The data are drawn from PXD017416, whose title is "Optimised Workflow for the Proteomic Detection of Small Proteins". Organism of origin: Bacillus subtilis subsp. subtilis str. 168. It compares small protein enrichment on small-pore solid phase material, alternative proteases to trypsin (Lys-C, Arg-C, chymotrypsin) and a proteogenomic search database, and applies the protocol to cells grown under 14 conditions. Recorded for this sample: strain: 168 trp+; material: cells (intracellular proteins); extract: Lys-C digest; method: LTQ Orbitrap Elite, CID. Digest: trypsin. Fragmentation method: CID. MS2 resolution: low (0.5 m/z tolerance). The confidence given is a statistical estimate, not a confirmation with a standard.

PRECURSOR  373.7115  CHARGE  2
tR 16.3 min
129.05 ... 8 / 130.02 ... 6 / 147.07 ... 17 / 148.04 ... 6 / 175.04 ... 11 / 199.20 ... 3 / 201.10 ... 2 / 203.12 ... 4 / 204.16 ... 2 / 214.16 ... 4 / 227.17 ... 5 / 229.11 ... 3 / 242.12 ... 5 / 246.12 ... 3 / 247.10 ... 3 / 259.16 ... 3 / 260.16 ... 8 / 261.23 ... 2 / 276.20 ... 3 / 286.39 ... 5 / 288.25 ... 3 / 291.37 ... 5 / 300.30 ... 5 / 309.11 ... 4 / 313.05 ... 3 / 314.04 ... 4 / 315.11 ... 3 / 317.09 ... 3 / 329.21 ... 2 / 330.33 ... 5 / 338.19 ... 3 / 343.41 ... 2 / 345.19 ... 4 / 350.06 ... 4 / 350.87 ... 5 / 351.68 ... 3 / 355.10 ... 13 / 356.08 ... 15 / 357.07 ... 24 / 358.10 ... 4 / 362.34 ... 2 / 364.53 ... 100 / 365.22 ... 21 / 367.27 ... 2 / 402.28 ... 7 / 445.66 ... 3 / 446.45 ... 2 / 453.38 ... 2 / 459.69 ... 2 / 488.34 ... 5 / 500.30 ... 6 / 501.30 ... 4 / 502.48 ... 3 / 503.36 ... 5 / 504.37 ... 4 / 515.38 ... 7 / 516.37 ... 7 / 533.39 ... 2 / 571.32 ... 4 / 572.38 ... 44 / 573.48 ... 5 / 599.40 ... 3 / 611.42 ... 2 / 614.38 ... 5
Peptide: KESGVAR
Match confidence: moderate
Observed mass: 745.408 Da
Explained peaks: 364.53 -> precursor-H2O++, 572.38 -> b6, 175.04 -> y1, 573.48 -> b6 13C, 246.12 -> y2